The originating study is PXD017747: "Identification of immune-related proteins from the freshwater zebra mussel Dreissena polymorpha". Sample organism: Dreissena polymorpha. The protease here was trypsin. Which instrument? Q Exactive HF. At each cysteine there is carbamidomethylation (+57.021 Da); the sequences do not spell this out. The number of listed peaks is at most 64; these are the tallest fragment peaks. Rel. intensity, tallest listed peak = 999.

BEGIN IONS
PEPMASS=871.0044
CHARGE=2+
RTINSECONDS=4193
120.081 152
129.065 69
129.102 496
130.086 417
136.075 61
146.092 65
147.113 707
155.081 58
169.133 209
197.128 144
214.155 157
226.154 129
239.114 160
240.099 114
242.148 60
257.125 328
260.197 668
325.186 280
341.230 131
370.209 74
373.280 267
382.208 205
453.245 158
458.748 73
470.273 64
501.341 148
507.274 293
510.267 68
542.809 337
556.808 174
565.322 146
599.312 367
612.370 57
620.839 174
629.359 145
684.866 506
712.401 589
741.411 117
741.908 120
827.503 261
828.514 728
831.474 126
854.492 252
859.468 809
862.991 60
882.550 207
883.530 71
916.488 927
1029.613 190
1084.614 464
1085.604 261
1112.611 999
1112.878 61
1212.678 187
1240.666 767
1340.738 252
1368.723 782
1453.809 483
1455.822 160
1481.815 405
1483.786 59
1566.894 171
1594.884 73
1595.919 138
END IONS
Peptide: IAREEIFGPVQQIIK
P(correct): 0.99
Modified residues: none
Chemical formula: C80H133N21O22
Calculated monoisotopic mass: 1739.9934 Da
Error: +0.5 ppm
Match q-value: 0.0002
Explained peaks: 1112.611 = b(10) | 916.488 = b(8) | 859.468 = b(7) | 1368.723 = b(12) | 1240.666 = b(11) | 147.113 = y(1) | 260.197 = y(2) | 712.401 = b(6) | 684.866 = b(12)(2+) | 129.102 = y(1)-18 | 1453.809 = a(13) | 1084.614 = a(10) | 130.086 = y(1)-17 | 1481.815 = b(13) | 599.312 = b(5) | 257.125 = QQ internal | 507.274 = b(9)(2+) | 325.186 = PVQ internal | 373.280 = y(3) | 1340.738 = a(12) | 169.133 = PV-28 internal | 882.550 = y(8) | 382.208 = GPVQ internal | 1029.613 = y(9) | 1212.678 = a(11) | 556.808 = b(10)(2+) | 620.839 = b(11)(2+) | 1566.894 = a(14) | 453.245 = b(4)-17 | 214.155 = QI-28 internal | 120.081 = F immonium | 501.341 = y(4) | 197.128 = PV internal | 341.230 = b(3) | 831.474 = a(7) | 741.908 = b(13)(2+)+i | 741.411 = b(13)(2+) | 370.209 = QQI internal | 1594.884 = b(14) | 458.748 = b(8)(2+) | 470.273 = b(4) | 242.148 = QI internal | 155.081 = GP internal | 612.370 = y(5)-17